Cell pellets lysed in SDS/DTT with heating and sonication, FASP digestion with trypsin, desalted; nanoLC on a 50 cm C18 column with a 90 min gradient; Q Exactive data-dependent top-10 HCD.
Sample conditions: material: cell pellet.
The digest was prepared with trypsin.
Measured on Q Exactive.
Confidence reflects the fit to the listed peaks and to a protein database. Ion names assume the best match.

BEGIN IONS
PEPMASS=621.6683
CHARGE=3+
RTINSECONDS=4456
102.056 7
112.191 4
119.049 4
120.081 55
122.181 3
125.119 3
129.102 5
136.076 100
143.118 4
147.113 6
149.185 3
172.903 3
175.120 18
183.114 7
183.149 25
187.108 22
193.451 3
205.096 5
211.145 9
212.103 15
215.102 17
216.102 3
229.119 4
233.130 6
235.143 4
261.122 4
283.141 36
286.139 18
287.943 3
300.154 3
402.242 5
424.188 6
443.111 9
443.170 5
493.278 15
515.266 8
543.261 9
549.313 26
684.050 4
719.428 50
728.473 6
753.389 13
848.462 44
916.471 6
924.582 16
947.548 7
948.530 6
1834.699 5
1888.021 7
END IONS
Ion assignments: 175.12 is y1 | 402.24 is y3 | 549.31 is y4 | 719.43 is y6 | 848.46 is y7 | 947.55 is y8 | 211.15 is b2 | 493.28 is b5 | 753.39 is b7 | 916.47 is b8 | 183.15 is a2 | 212.10 is int(PN) | 229.12 is int(VE) | 233.13 is int(PY-CO) | 261.12 is int(PY) | 283.14 is int(PNA) | 286.14 is int(VEG) | 300.15 is int(EGI) | 424.19 is int(PYY) | 543.26 is int(PNAPY) | 102.06 is E immonium | 120.08 is F immonium | 136.08 is Y immonium
Leading candidate: PIPNAPYYVEGIFNLR (prob. 99%)
Modifications: none; Precursor mass error: +5.6 ppm; Intensity explained: 74%; Bond coverage: 9 of 15; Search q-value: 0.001